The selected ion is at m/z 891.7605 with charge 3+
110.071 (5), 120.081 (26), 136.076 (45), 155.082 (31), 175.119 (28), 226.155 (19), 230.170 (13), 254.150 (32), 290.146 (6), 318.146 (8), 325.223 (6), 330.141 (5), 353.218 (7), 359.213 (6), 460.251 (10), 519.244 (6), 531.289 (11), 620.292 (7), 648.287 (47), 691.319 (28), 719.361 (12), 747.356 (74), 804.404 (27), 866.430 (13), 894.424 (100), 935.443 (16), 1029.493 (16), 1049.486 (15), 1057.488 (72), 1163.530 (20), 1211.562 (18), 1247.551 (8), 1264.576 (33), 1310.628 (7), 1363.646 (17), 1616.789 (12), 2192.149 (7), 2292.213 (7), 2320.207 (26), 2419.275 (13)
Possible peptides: {"(+229.16)-EC(+57.02)EVFYPGVVTNNMIC(+57.02)AGLDR": "confident"}
Mods: a TMT 6/10/11-plex tag on the N-terminus, carbamidomethylation on C2 and carbamidomethylation on C16
Error: -0.1 ppm
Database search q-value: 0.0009
Source protein: Kallikrein-10 (KLK10, O43240)
Location: 200-220
Organism: Homo sapiens
Neutral mass: 2672.260 Da
Interpreted peaks:
immonium F: 120.081
immonium Y: 136.076
internal-PG: 155.082
y1: 175.119
cleaved tag: 230.170
internal-PGV: 254.150
y2: 290.146
internal-YPG: 318.146
internal-TNN: 330.141
internal-PGVV: 353.218
b1: 359.213
y4: 460.251
b2: 519.244
y5: 531.289
a3: 620.292
b3: 648.287
y6: 691.319
a4: 719.361
b4: 747.356
y7: 804.404
a5: 866.430
b5: 894.424
y8: 935.443
a6: 1029.493
y9: 1049.486
b6: 1057.488
y10: 1163.530
b8: 1211.562
y11-NH3: 1247.551
y11: 1264.576
b9: 1310.628
y12: 1363.646
y15: 1616.789

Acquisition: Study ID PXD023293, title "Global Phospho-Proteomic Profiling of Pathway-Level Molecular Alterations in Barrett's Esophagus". This sample is of Homo sapiens origin. The sample: material: esophageal biopsy; multiplexed: Barrett's esophagus, paired adjacent normal and non-Barrett's control biopsies. The enzyme used for digestion was trypsin. The mass spectrometer used for acquisition was Q Exactive HF-X. The peak lists were processed by MaxQuant, which moves fragments of known charge to their 1+ m/z.